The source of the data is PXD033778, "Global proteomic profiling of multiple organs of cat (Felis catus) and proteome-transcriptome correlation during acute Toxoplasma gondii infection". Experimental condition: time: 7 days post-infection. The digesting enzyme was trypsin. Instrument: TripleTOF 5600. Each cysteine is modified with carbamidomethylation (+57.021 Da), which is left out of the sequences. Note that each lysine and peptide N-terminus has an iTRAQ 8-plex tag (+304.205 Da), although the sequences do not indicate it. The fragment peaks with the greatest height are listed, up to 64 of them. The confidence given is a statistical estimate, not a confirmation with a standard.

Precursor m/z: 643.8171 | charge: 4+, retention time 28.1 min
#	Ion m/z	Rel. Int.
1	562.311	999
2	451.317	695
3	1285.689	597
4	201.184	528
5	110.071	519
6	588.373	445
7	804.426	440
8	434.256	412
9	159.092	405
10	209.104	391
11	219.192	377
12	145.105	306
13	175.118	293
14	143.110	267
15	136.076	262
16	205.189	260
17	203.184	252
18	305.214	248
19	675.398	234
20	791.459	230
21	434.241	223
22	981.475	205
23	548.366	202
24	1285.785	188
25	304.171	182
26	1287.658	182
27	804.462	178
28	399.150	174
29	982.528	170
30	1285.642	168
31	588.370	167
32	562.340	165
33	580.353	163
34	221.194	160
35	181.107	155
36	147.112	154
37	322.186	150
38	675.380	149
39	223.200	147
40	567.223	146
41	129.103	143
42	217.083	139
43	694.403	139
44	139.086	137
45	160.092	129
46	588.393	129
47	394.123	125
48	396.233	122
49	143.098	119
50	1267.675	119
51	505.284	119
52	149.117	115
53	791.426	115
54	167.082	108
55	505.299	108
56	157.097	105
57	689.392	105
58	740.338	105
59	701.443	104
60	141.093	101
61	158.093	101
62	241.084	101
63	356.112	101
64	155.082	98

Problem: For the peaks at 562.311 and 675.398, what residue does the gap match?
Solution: Difference 113.087, in line with leucine or isoleucine (L/I) (residue mass 113.084).

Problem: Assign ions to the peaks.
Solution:
| m/z | ion |
|---|---|
| 451.32 | y1 |
| 580.35 | y2 |
| 694.40 | y3 |
| 791.46 | y4 |
| 396.23 | y4 2+ |
| 434.26 | b1 |
| 505.30 | b2 |
| 562.31 | b3 |
| 675.40 | b4 |
| 804.43 | b5 |
| 562.34 | y2-H2O |
| 305.21 | cleaved tag |

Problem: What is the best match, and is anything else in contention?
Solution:
- EAGIEMGDEEDLSTPNEK | 0.99